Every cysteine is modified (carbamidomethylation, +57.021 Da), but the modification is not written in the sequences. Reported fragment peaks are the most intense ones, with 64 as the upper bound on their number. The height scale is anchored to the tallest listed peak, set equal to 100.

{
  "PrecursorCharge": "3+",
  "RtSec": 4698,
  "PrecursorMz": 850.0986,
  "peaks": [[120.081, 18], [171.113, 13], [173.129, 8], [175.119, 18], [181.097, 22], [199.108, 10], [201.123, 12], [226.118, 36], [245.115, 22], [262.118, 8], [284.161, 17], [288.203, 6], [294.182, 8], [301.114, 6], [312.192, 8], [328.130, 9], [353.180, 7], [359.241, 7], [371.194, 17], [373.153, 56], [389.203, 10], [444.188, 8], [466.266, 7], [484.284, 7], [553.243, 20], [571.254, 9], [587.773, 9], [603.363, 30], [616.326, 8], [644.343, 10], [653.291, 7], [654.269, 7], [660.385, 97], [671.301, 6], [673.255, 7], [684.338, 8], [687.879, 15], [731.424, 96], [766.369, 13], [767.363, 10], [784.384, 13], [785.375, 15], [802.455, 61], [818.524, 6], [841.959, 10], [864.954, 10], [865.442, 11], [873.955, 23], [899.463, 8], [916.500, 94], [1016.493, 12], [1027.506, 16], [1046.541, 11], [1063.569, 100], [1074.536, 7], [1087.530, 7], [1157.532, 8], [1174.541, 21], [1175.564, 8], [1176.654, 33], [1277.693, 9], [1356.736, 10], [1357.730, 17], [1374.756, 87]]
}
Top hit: LSTSLNDAPQM(ox)PTLFNAAGPFAIR
Certainty: very strong
PTMs: oxidation on M11; Monoisotopic mass: 2547.2792 Da; Precursor mass error: -2.0 ppm; Source protein: DNA, SC012 (AO090012000708, Q2UC76); Position in protein: 130-153; Protein's organism: Aspergillus oryzae; Observed mass: 2547.274 Da
Ion assignments: 120.081 = Imm-F, 171.113 = internal PT-CO, 173.129 = a2, 175.119 = y1, 181.097 = internal PT-H2O, 199.108 = internal PT, 201.123 = b2, 226.118 = internal PQ, 262.118 = internal FN, 284.161 = b3-H2O, 288.203 = y2, 294.182 = internal PTL-H2O, 301.114 = internal NDA, 312.192 = internal PTL, 359.241 = y3, 371.194 = b4-H2O, 373.153 = internal PQM(ox), 389.203 = b4, 444.188 = internal APQM(ox), 571.254 = internal PQM(ox)PT, 603.363 = y5, 616.326 = b6, 644.343 = internal PTLFNA, 660.385 = y6, 684.338 = internal PQM(ox)PTL, 687.879 = y13^2, 731.424 = y7, 784.384 = b8-H2O, 785.375 = b8-NH3, 802.455 = y8, 841.959 = y16-CH4SO^2, 864.954 = y16-H2O^2, 865.442 = y16-NH3^2, 873.955 = y16^2, 916.500 = y9, 1027.506 = b10, 1046.541 = y10-NH3, 1063.569 = y10, 1174.541 = b11, 1176.654 = y11, 1277.693 = y12, 1356.736 = y13-H2O, 1357.730 = y13-NH3, 1374.756 = y13

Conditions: Organisms in this study: Lathyrus oleraceus and Aspergillus oryzae RIB40. Proteins were cut into peptides with trypsin. Spectra were acquired on Orbitrap Exploris 480.